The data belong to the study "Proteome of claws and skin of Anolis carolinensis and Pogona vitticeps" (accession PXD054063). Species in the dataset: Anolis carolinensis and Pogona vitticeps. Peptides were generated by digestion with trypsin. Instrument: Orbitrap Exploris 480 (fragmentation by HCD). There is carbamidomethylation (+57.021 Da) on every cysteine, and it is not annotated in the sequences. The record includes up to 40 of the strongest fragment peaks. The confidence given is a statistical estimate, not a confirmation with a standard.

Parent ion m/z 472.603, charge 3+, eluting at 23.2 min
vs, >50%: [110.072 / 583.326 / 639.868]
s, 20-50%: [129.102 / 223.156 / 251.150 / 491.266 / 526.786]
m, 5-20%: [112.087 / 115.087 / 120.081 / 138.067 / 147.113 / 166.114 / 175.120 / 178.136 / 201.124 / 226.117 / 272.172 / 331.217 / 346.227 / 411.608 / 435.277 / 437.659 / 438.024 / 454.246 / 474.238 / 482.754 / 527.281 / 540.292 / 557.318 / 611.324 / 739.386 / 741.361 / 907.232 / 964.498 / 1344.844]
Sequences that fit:
  HLLAPQQAPERR (99%)
PTMs: none; Theoretical neutral mass: 1414.7793 Da; Explained intensity: 81%; Protein's organism: Pogona vitticeps; Observed mass: 1414.787 Da
Marked peaks: 110.072 [immonium H], 112.087 [immonium R-NH3], 166.114 [y2++], 175.120 [y1+], 223.156 [a2+], 226.117 [internal PQ], 251.150 [b2+], 331.217 [y2+], 346.227 [b3-H2O+], 435.277 [b4+], 454.246 [internal APER], 482.754 [y8-NH3++], 491.266 [y8++], 526.786 [y9++], 540.292 [y4-NH3+], 557.318 [y4+], 583.326 [y10++], 611.324 [y5-NH3+], 639.868 [y11++], 739.386 [y6-NH3+], 964.498 [y8-NH3+]